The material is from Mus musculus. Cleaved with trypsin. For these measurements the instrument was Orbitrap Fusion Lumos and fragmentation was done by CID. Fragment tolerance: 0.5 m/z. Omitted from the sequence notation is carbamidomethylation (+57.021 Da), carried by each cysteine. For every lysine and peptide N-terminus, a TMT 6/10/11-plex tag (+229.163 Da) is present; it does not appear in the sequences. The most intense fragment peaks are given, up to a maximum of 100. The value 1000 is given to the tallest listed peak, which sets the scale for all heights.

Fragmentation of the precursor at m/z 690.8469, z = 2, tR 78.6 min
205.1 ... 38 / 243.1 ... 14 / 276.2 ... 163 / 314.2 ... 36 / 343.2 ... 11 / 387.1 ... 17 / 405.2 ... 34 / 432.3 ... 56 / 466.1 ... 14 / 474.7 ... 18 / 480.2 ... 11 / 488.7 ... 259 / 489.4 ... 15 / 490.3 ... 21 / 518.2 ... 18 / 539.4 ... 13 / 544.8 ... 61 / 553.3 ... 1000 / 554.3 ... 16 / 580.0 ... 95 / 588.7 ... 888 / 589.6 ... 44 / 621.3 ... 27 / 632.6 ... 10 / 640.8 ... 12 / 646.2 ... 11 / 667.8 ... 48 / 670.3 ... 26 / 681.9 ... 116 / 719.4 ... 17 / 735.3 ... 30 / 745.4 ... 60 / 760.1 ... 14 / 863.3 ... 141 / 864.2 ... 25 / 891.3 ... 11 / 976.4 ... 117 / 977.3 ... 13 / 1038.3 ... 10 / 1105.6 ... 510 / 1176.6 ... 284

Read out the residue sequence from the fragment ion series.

Precursor at m/z 690.8469 and 2+, hence neutral mass 1379.679 Da.

Starting from water plus a proton (19.018), the y series reads from the C-terminus:
y1 205.1: +186.1 = W
y2 276.2: +71.1 = A
y3 405.2: +129.0 = E
Last y -> MH+ (whole peptide): 975.5 = a gap, left open

Series: b; read from: N-terminus; start: a proton (1.007):
b2 490.3: +489.3 = a gap (could be E + M, or F + L/I, or L/I + M(+15.99), or P + Y, after taking off the terminal +229.16, in either order)
b3 621.3: +131.0 = M
b4 735.3: +114.0 = N
b5 863.3: +128.0 = Q
b6 976.4: +113.1 = L/I
b7 1105.6: +129.2 = E
b8 1176.6: +71.0 = A
Mass difference, last b ion to MH+ minus H2O: 186.1 = W

Sequence with mass gaps: <gap 489.3>MNQLEAW. Read L as L or I.

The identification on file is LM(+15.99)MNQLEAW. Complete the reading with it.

489.3 = (+229.16)-LM(+15.99) (calculated 489.282)
Calculated mass 1379.678 Da; observed 1379.679 Da.

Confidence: probable
Alternatives: LMM(+15.99)NQLEAW [unlikely]
Ion assignments, assuming the first:
205.1: y1
276.2: y2
405.2: y3
490.3: b2
621.3: b3
681.9: precursor-H2O 2+
735.3: b4
863.3: b5
864.2: b5 iso1
976.4: b6
977.3: b6 iso1
1105.6: b7
1176.6: b8